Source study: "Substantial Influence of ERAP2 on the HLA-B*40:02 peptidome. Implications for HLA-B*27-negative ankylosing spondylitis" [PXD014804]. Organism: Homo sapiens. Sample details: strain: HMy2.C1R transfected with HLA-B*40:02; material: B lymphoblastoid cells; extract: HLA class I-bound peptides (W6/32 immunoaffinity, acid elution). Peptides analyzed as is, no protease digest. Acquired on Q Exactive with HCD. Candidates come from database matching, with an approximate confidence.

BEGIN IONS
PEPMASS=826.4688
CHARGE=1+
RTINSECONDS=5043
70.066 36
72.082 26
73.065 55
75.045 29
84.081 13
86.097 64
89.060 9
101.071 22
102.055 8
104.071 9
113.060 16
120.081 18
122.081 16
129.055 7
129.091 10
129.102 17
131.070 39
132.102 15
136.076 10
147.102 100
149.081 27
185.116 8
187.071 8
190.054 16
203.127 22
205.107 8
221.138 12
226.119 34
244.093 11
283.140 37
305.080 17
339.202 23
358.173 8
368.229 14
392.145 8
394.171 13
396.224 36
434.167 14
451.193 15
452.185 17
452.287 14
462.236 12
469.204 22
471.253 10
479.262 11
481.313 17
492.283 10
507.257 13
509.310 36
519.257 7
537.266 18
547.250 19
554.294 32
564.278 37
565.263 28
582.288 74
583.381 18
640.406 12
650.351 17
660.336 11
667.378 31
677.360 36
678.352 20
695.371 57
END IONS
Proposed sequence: GEGPQLLL - firm
Calculated mass: 825.4596 Da | Explained intensity: 46% | Bond coverage: 5 of 7 | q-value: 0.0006 | Source protein: Large proline-rich protein BAG6 (BAG6, P46379) | Residues: 1056-1063 | Protein's organism: Homo sapiens
Labelled peaks: 132.102 y1+ | 583.381 y5+ | 640.406 y6+ | 187.071 b2+ | 244.093 b3+ | 469.204 b5+ | 582.288 b6+ | 695.371 b7+ | 451.193 b5-H2O+ | 564.278 b6-H2O+ | 565.263 b6-NH3+ | 677.360 b7-H2O+ | 678.352 b7-NH3+ | 554.294 a6+ | 667.378 a7+ | 283.140 int. GPQ | 339.202 int. PQL | 396.224 int. GPQL | 452.287 int. PQLL | 70.066 immonium P | 86.097 immonium L/I | 101.071 immonium Q | 102.055 immonium E